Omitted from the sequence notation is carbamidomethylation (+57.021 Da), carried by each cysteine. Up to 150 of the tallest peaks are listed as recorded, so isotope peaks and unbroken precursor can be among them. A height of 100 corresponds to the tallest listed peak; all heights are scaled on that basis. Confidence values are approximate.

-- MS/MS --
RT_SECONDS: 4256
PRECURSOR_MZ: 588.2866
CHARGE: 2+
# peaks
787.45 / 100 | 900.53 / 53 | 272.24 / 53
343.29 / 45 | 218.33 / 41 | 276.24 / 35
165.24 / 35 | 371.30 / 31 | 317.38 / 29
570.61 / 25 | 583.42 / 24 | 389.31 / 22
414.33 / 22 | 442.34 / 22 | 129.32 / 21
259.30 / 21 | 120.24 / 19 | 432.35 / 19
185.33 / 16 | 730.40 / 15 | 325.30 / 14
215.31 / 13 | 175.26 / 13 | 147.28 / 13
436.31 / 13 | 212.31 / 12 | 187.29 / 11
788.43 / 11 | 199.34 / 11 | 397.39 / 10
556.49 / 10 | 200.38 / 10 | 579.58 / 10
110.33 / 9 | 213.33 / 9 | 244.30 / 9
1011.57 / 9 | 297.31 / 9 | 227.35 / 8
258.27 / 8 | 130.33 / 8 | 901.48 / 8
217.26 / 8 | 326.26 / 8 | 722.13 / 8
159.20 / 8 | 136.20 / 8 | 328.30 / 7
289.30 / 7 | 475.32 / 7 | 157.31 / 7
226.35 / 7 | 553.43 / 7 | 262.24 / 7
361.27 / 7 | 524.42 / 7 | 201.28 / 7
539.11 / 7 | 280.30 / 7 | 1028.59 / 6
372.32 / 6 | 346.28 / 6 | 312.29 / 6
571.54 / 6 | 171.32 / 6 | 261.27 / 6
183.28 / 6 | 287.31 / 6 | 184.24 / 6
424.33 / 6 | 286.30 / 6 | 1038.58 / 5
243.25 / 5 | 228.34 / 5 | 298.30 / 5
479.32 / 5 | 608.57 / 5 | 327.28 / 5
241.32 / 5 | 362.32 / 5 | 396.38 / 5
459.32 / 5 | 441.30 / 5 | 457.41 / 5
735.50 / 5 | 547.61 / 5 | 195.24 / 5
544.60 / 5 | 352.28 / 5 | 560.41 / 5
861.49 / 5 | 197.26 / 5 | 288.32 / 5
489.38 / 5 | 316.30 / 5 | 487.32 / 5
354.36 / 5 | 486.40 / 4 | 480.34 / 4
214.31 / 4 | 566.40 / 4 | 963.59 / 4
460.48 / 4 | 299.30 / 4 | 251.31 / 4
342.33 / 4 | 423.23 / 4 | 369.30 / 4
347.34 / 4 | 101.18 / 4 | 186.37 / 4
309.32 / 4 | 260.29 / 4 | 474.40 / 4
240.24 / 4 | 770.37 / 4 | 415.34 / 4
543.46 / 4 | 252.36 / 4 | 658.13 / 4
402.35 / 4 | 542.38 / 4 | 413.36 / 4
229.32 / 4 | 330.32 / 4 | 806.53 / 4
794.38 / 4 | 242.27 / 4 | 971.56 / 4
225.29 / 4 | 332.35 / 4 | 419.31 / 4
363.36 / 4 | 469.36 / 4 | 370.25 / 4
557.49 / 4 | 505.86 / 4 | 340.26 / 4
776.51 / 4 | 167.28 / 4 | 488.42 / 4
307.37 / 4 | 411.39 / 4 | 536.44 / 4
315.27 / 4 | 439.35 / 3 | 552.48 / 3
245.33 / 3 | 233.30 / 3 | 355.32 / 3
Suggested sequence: M[+15.9949]QIGFFFNR (99%)
Modified residues: oxidation on M1; Formula: C55H78N14O13S; Calculated mass: 1174.5594 Da; Precursor mass error: -0.6 ppm; Explained intensity: 34%; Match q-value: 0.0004; From protein: Uncharacterized protein (SPN3US_0226, G5DEW9); Residues: 1-9; Protein's organism: Salmonella phage; Order not fixed by the main ion series: none
Ions assigned: y6 = 787.45 | y7 = 900.53 | y2-NH3 = 272.24 | b2 = 276.24 | b3-H2O = 371.30 | y4 = 583.42 | b3 = 389.31 | b2-NH3 = 259.30 | imm. F = 120.24 | y5 = 730.40 | y1 = 175.26 | y3 = 436.31 | y6 isotope = 788.43 | prec-H2O²⁺ = 579.58 | y8-NH3 = 1011.57 | b2-H2O = 258.27 | y7 isotope = 901.48 | y2 = 289.30 | a3 = 361.27 | y8 = 1028.59 | y4-NH3 = 566.40 | y3-NH3 = 419.31

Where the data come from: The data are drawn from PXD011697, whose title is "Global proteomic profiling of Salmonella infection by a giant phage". The sample was prepared from Salmonella phage SPN3US. Sample details: material: cells; medium: M9CA medium with glucose. The proteins underwent trypsin digestion. Acquisition instrument: Orbitrap Fusion Lumos. Fragment m/z values are accurate only to about 0.5.